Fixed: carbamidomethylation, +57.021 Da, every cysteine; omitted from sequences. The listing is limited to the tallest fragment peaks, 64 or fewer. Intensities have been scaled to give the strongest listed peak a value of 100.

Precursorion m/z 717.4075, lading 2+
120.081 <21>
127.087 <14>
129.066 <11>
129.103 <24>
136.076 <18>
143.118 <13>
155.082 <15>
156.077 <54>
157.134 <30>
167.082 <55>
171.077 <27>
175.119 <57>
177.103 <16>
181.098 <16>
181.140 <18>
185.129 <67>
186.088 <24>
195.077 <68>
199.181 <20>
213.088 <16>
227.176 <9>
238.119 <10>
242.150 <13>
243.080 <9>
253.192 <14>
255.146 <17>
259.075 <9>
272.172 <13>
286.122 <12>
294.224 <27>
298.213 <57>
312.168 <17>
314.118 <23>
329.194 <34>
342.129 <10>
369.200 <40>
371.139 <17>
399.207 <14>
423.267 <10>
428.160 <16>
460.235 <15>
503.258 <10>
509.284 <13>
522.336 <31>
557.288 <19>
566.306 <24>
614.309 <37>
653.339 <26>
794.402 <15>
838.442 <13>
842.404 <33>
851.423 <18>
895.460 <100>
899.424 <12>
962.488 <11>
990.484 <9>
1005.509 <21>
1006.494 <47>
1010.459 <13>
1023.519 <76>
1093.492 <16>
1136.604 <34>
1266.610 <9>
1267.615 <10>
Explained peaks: y8 = 895.460, y9 = 1023.519, b2 = 185.129, b3 = 298.213, y9-NH3 = 1006.494, y10 = 1136.604, y4 = 522.336, a2 = 157.134, y2 = 294.224, y9-H2O = 1005.509, y1 = 181.140, y7 = 838.442, y3 = 423.267, y9-H2O++ = 503.258
Candidate sequences:
* ALLIQGSNDVEIR[Label:13C(6)] (prob. 0.99)
Chemical formula: C55[13C]6H106N18O21
Theoretical neutral mass: 1432.7981 Da
Mass error: +1.6 ppm
Share of listed intensity explained: 35%
Cleavages seen: 9 of 12
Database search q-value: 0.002
Source protein: Collagen alpha-1(II) chain (COL2A1, P02458)
Protein positions: 1410-1422
Organism: Homo sapiens
Precursor neutral mass: 1432.800 Da

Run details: Species: Homo sapiens. Sample conditions: material: nucleus pulposus; clinical group: adolescent idiopathic scoliosis (young, non-degenerated); treatment: ex vivo explant culture with heavy arginine and lysine in hypoxia (1% oxygen); time: 7 days; medium: arginine- and lysine-free alpha-MEM with 10% dialysed FBS, Arg6 and Lys4. Proteolysis: trypsin. MS/MS on Orbitrap Fusion Lumos, fragmentation by HCD.